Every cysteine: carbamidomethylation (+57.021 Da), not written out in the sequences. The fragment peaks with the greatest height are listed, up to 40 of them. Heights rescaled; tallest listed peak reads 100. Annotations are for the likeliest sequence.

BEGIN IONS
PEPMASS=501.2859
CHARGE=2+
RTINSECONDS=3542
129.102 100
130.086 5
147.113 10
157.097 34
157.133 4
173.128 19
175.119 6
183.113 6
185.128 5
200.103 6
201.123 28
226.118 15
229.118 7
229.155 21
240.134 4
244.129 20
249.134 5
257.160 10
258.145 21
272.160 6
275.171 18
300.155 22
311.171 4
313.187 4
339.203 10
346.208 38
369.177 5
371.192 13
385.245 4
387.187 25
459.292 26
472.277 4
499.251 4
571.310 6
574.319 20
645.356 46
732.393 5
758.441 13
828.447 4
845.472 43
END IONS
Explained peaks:
147.11  y1+ +K
275.17  y2+ +Q
346.21  y3+ +A
459.29  y4+ +I
574.32  y5+ +D
645.36  y6+ +A
758.44  y7+ +L
845.47  y8+ +S
157.10  b1+ +(+43.01)-I
244.13  b2+ +S
130.09  y1-NH3+
257.16  y2-H2O+
258.15  y2-NH3+
828.45  y8-NH3+
226.12  b2-H2O+
339.20  b3-H2O+
129.10  a1+
157.13  internal LA-CO
173.13  internal SL-CO
183.11  internal SL-H2O
185.13  internal LA
200.10  internal AQ
201.12  internal SL
229.12  internal DI
272.16  internal SLA
300.16  internal LAD
313.19  internal IAQ
371.19  internal ADIA
387.19  internal SLAD
Proposed peptide: (+43.01)-ISLADIAQK (high)
PTMs: carbamylation on the N-terminus
Theoretical neutral mass: 1000.5553 Da
Precursor mass error: +1.9 ppm
Intensity explained: 89%
Species: Homo sapiens
Order taken from the database: none

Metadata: The sample comes from Homo sapiens. Sample details: clinical group: histologically normal; time: adult; material: CD4+ T cells; extract: basic reversed-phase peptide fractionation; method: basic reversed-phase fractionation, LTQ Orbitrap Elite; fraction: 11. Protein cleavage by trypsin. Peptide fragmentation: HCD.